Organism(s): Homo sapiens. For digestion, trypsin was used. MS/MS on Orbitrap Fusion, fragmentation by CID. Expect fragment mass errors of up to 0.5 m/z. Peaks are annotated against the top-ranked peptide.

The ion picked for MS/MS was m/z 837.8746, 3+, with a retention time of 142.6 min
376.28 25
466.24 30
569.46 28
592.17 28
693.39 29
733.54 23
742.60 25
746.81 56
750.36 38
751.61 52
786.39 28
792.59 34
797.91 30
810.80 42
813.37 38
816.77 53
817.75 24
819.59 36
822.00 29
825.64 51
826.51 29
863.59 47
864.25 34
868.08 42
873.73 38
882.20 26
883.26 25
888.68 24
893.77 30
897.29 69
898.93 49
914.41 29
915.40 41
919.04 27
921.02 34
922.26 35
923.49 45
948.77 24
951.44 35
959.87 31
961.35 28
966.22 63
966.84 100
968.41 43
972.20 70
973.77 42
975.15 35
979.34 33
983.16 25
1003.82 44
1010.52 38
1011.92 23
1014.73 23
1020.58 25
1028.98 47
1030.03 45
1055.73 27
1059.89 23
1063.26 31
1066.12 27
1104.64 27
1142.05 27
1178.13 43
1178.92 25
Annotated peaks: 376.28 (y1 +K(tmt)), 1020.58 (y7), 923.49 (y12^2), 972.20 (y13^2 +P), 1028.98 (y14^2 +L), 569.46 (b3 +(tmt)-LIL), 746.81 (b9^2), 810.80 (b10^2 +Q), 1059.89 (b15-H2O^2)
Hits:
* (tmt)-LILPLK(tmt)EILQNTTSLK(tmt) (0.98)
Mods: a TMT 6/10/11-plex tag on the N-terminus, a TMT 6/10/11-plex tag on K6 and a TMT 6/10/11-plex tag on K16
Theoretical neutral mass: 2510.6020 Da
Mass error: -0.0 ppm
Share of listed intensity explained: 16%
Cleavages seen: 6 of 15
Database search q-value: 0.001
Neutral mass: 2510.602 Da
Order not shown by the fragments: L1-I2, L5-L9, N11-L15